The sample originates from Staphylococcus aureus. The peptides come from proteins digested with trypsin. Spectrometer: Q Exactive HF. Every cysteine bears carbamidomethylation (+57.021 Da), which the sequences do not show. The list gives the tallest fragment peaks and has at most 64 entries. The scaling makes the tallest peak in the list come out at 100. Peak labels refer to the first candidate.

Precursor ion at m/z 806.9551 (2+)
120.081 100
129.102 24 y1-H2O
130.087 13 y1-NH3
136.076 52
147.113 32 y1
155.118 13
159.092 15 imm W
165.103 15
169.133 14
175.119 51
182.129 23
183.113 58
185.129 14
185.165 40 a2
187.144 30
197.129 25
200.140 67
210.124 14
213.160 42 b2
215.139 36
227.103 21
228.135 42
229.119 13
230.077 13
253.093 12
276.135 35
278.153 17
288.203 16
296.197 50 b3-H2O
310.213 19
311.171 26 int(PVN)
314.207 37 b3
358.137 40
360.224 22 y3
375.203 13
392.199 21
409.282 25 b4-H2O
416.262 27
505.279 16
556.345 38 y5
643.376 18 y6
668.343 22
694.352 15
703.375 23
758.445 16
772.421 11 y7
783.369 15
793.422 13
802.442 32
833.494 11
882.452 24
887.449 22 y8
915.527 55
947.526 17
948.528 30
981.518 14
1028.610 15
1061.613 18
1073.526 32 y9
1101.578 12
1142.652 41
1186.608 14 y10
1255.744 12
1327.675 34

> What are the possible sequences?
{"VLTILWDESPVNVK": 0.99}

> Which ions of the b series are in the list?
b2 and b3.

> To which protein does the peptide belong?
HTH-type transcriptional regulator MgrA (mgrA, P0C1S0), residues 43 to 56.

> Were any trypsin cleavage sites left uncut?
No, none.

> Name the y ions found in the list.
y1, y3, y5, y6, y7, y8, y9 and y10.